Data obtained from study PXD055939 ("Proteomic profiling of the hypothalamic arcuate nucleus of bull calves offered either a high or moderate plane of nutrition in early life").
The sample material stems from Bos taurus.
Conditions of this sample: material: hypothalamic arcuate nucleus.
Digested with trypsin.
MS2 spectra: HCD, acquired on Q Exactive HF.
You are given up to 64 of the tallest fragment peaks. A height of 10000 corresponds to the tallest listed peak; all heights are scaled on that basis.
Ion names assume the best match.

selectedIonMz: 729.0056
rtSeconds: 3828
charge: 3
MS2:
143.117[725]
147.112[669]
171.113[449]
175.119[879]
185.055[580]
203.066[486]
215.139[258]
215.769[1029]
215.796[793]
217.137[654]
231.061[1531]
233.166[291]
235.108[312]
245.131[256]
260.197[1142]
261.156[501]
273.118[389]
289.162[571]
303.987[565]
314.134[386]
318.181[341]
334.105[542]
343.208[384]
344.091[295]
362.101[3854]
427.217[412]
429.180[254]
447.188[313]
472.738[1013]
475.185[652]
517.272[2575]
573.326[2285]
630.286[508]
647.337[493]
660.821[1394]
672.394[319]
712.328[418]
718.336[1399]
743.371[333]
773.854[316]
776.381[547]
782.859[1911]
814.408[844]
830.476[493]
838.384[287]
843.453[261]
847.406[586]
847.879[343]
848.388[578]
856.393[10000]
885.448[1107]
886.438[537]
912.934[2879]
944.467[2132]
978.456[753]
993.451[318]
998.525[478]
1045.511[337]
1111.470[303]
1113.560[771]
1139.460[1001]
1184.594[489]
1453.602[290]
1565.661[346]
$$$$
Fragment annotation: y1 +K 147.112, y2 +N 261.156, y6 647.337, y7 +E 776.381, y8 +A 847.406, y9 +P 944.467, y9++ 472.738, y10 +T 1045.511, b2 +GL 171.113, b3 +F 318.181, b10 993.451, y16-H2O++ 838.384, a2 143.117
Proposed sequence: GLFSSDSGIEM[+15.9949]TPAESAEVNK, probability 0.90
Chemical formula: C91H145N23O37S
Mass error: +2.6 ppm
Explained intensity: 14%
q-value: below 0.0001
Protein match: Reticulon (RTN1, E1BP30)
Location: 160-180
Species: Bos taurus
Order not fixed by the main ion series: G1-L2, S4-E10, S16-V19
Further peaks fit a co-eluting peptide: SGQADLAAIYYER (2+), giving y1 175.119, b3 273.118, y4 630.286, y5 743.371, y6 814.408, y7 885.448, y8 998.525, y9 1113.560, y10 1184.594